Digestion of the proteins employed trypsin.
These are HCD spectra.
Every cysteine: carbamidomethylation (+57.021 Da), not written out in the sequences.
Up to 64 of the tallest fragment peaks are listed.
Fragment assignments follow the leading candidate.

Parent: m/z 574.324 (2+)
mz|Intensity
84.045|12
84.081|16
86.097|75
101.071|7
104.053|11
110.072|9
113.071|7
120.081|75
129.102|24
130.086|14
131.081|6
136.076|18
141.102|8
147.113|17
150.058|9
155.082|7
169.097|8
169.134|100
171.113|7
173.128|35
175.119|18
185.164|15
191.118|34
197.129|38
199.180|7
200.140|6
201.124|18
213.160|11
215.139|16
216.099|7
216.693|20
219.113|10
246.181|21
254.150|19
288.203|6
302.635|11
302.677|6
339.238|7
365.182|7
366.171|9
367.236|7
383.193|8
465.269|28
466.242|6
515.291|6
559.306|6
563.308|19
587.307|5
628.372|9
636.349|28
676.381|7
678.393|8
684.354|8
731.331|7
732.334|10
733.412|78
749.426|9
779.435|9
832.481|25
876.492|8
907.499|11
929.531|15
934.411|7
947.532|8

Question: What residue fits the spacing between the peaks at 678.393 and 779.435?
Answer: Delta = 101.042; match: threonine (T) (residue mass 101.048).

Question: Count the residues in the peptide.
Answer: 11 residues long.

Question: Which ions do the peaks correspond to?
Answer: [(175.12, "y1"), (678.39, "y6"), (779.44, "y7"), (876.49, "y8"), (947.53, "y9"), (201.12, "b2"), (929.53, "y9-H2O"), (465.27, "y9-H2O(2+)"), (515.29, "y10-NH3(2+)"), (254.15, "b3-H2O"), (173.13, "a2"), (120.08, "imm F")]

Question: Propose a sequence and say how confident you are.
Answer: TVAPTSVAFVR, probability 0.90